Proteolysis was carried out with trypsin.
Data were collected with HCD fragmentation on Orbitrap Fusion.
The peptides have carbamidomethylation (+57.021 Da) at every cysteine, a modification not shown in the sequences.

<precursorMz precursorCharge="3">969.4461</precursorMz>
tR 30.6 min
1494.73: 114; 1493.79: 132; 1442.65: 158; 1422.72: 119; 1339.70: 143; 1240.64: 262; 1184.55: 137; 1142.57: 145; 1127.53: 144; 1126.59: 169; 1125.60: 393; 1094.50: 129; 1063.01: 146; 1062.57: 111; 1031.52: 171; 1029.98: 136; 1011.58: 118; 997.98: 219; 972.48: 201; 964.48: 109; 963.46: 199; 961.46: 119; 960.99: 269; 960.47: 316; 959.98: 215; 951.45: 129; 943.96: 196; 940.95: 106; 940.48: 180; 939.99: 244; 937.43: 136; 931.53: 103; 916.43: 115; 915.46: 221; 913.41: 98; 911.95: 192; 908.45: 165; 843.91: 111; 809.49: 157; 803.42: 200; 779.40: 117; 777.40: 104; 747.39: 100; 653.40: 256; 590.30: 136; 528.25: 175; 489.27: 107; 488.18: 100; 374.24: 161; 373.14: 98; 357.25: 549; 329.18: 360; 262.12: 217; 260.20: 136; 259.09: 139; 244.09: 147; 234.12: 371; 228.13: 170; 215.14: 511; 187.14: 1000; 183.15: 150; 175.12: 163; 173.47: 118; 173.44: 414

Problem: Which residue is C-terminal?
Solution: Lysine (K).

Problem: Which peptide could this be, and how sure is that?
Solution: TLNFNEEGDAEEAM[Oxidation]VDNW[Oxidation]RPAQPLK [very likely]

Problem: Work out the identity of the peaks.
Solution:
260.20  y2
357.25  y3
653.40  y6
809.49  y7
1011.58  y8
1125.60  y9
1240.64  y10
1339.70  y11
779.40  y13++
843.91  y14++
908.45  y15++
943.96  y16++
1029.98  y18++
1094.50  y19++
215.14  b2
329.18  b3
590.30  b5
1493.79  y13-CH4SO
911.95  y16-CH4SO++
997.98  y18-CH4SO++
187.14  a2
963.46  p-H2O+++
228.13  internal LN
234.12  internal NF-CO
244.09  internal NE
259.09  internal EE
262.12  internal NF
373.14  internal NEE

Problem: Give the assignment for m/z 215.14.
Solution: m/z: 215.14 | Ion: b2 | Description: the first 2 residues (TL), charge 1+

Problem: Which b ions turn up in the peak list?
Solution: b2, b3 and b5.

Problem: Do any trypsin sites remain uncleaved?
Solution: There are none.

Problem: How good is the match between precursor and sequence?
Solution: Since the calculated m/z is 969.4469, the error works out to -0.8 ppm.